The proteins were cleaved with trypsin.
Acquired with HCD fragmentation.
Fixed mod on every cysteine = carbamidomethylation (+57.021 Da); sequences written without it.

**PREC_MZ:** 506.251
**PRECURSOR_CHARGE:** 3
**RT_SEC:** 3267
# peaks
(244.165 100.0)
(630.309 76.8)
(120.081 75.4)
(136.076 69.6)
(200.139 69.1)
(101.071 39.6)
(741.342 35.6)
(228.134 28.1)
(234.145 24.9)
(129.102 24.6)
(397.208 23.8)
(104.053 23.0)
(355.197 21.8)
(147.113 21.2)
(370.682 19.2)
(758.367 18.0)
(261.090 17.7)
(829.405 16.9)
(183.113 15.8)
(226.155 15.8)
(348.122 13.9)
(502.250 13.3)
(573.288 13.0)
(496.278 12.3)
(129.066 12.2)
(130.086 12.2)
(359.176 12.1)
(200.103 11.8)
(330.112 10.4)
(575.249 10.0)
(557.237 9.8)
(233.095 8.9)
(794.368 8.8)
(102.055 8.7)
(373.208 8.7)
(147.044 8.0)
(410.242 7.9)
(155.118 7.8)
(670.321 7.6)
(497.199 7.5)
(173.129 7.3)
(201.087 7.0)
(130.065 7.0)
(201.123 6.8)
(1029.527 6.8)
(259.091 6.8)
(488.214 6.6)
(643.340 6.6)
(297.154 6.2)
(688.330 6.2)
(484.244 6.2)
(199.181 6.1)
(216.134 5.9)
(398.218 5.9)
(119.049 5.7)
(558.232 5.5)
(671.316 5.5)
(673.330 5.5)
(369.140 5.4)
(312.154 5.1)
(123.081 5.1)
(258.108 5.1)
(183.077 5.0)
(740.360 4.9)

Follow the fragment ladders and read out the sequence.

The neutral mass calculated from the precursor m/z 506.251 and charge 3+ is 1515.731 Da.

y-ion series, C-terminus onward, starting at 19.018 (water plus a proton):
y1 147.113: +128.095 = K
y2 244.165: +97.052 = P
y3 373.208: +129.043 = E
y4 502.250: +129.042 = E
y5 573.288: +71.038 = A
y6 630.309: +57.021 = G
y7 758.367: +128.058 = Q
y8 829.405: +71.038 = A
y10 1029.527: +200.122 = tentatively L/I + S, or T + V, order unknown
How far from the last y ion to MH+? 487.21 = an open gap

b ions, from the N-terminus, starting at a proton (1.007):
b2 228.134: +227.127 = tentatively A + R, or L/I + N, or Q + V, order unknown
b3 359.176: +131.042 = M
b4 488.214: +129.038 = E
b5 575.249: +87.035 = S
b6 688.330: +113.081 = L/I

These singly charged ions give only part of the sequence: <gap 227.127>MESLAQGAEEPK. Read L as L or I.

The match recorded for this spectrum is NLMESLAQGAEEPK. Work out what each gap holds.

227.127 Da is NL, whose residues add up to 227.127.
Total: 1515.724 Da calculated, 1515.731 Da from the precursor.

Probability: 0.99
Assignments:
101.071	Imm-Q
102.055	Imm-E
104.053	Imm-M
129.066	internal GA
129.102	y1-H2O
130.086	y1-NH3
147.113	y1
173.129	internal SL-CO
183.077	internal AE-H2O
183.113	internal SL-H2O
200.103	internal AQ
200.139	a2
201.087	internal AE
201.123	internal SL
226.155	y2-H2O
228.134	b2
233.095	internal ME-CO
244.165	y2
258.108	internal GAE
259.091	internal EE
261.090	internal ME
330.112	internal MES-H2O
348.122	internal MES
355.197	y3-H2O
359.176	b3
370.682	y7-H2O^2
373.208	y3
484.244	y4-H2O
488.214	b4
502.250	y4
557.237	b5-H2O
573.288	y5
575.249	b5
630.309	y6
670.321	b6-H2O
688.330	b6
740.360	y7-H2O
741.342	y7-NH3
758.367	y7
829.405	y8
1029.527	y10